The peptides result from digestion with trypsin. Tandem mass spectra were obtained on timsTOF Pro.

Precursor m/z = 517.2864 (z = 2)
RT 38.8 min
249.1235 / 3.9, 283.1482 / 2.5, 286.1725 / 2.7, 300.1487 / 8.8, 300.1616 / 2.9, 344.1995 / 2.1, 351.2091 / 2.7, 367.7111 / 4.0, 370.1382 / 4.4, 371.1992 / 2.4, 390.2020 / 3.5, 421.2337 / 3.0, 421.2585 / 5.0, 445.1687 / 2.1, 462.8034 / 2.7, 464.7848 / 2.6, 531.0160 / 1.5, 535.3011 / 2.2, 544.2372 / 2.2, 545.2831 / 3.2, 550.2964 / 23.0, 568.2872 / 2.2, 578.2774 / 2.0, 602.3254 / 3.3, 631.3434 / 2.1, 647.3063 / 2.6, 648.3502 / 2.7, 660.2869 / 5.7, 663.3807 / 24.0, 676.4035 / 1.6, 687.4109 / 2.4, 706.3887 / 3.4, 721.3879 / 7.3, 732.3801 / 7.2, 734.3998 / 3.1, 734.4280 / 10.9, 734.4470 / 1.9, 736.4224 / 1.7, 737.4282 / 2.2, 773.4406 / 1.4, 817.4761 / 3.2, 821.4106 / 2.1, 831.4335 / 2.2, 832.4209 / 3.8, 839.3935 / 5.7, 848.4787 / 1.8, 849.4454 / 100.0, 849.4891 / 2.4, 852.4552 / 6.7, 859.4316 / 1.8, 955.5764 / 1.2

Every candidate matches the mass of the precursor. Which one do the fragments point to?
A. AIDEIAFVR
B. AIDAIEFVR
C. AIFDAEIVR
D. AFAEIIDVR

(B)
The matched b and y ions number 4 for A, 7 for B, 2 for C and 0 for D.

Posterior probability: 99%
What each peak is:
mz,ion
421.2585,y3
550.2964,y4
663.3807,y5
734.4280,y6
367.7111,y6^2+
849.4454,y7
371.1992,b4
831.4335,y7-H2O
832.4209,y7-NH3
390.2020,int(IEF)